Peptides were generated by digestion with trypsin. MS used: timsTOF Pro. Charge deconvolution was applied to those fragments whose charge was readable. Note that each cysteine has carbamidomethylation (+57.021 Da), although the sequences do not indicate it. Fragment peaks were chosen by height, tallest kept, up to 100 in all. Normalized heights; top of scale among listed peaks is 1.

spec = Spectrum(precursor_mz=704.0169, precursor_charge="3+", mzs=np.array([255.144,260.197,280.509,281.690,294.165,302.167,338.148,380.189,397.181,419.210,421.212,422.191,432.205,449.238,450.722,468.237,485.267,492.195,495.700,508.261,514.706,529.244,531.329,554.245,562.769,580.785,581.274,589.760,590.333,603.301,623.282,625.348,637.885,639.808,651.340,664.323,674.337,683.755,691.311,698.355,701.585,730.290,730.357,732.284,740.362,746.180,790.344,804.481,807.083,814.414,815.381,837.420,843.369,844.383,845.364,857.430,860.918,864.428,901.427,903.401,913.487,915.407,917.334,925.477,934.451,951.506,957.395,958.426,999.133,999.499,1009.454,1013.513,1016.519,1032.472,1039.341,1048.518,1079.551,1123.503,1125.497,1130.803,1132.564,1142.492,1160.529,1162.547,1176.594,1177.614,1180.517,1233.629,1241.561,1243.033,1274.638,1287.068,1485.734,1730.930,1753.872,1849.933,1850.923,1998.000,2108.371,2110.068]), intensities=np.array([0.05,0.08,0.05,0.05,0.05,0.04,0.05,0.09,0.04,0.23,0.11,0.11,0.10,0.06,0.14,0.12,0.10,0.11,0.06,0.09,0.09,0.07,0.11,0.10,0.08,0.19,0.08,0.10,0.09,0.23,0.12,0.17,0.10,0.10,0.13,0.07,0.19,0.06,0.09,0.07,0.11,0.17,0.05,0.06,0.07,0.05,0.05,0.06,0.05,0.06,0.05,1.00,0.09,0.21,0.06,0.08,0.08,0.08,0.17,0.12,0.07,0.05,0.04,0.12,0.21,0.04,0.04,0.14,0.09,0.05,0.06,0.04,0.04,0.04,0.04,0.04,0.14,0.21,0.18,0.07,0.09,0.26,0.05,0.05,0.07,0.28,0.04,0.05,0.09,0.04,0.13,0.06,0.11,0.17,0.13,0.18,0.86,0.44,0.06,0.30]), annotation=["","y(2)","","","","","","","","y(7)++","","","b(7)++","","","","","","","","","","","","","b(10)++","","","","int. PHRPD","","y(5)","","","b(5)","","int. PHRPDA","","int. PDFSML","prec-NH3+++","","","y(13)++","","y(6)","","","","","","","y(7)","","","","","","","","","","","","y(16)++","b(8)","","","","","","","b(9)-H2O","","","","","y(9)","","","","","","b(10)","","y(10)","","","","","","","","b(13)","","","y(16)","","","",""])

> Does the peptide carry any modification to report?
Yes. The peptide carries the following: acetylation on the N-terminus.

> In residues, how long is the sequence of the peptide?
18 residues long.

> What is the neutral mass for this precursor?
2109.029 Da, which is the difference m/z − 1.00728 multiplied by 3.

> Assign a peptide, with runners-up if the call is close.
(ac)-AFPHRPDAPELPDFSMLK [very strong, 99%]

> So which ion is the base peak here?
The ion y(7) gives the peak at m/z 837.420; it corresponds to the last 7 residues (PDFSMLK), charge 1+.

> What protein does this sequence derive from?
Vacuolar protein sorting-associated protein 33B (VPS33B, Q9H267), residues 2 to 19.

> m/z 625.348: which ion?
Identity of m/z 625.348: y(5) - the last 5 residues (FSMLK), charge 1+.